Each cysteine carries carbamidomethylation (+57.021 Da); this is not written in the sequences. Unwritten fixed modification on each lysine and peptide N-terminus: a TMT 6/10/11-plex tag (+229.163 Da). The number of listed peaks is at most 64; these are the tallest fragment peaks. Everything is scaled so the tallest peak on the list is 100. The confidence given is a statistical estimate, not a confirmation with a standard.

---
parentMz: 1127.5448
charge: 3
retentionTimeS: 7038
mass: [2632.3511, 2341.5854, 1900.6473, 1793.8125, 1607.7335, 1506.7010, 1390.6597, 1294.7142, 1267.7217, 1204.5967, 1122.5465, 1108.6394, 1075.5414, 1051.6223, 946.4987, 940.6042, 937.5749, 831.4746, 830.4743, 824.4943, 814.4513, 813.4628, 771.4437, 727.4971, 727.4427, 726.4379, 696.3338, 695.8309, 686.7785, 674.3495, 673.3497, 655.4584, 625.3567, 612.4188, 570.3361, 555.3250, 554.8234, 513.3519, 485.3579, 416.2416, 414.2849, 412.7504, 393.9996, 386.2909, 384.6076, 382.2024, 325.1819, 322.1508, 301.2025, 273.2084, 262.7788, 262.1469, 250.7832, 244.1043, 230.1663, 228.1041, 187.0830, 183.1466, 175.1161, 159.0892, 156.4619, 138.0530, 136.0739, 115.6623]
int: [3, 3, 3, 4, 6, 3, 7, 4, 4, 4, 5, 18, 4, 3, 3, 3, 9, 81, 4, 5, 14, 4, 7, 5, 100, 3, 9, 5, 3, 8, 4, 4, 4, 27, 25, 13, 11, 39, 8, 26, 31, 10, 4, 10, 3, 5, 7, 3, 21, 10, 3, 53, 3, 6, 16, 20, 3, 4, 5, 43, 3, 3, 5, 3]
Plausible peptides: {"AIVVDPLNGWMYWTDWEEDPKDSR": 0.99}
PTMs: only the fixed ones | Precursor error: -13.7 ppm | Matched intensity: 77% | Backbone bonds with an ion: 16 of 23 | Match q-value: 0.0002 | Protein: Prolow-density lipoprotein receptor-related protein 1 (Lrp1, Q91ZX7) | Location: 653-676 | Taxon: Mus musculus | Measured neutral mass: 3379.613 Da
Peak annotations: {"136.0739": "immonium Y", "159.0892": "immonium W", "175.1161": "y1", "230.1663": "whole tag", "244.1043": "internal-GW", "262.1469": "y2", "273.2084": "a1", "301.2025": "b1", "325.1819": "internal-PLN", "382.2024": "internal-PLNG", "386.2909": "a2", "414.2849": "b2", "416.2416": "y5 2+", "485.3579": "a3", "513.3519": "b3", "570.3361": "internal-DPK", "612.4188": "b4", "695.8309": "y9 2+", "727.4427": "b5", "813.4628": "y5-H2O", "814.4513": "y5-NH3", "824.4943": "b6", "831.4746": "y5", "937.5749": "b7", "946.4987": "y6", "1051.6223": "b8", "1075.5414": "y7", "1108.6394": "b9", "1294.7142": "b10", "1390.6597": "y9"}

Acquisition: Species of origin: Mus musculus. Experimental condition: run type: fraction series; material: striatum; mixed conditions: vehicle + L-dopa and sitagliptin + L-dopa; fraction: fraction 07. The peptides result from digestion with trypsin. The instrument in this experiment was Orbitrap Exploris 240; ions were fragmented by HCD.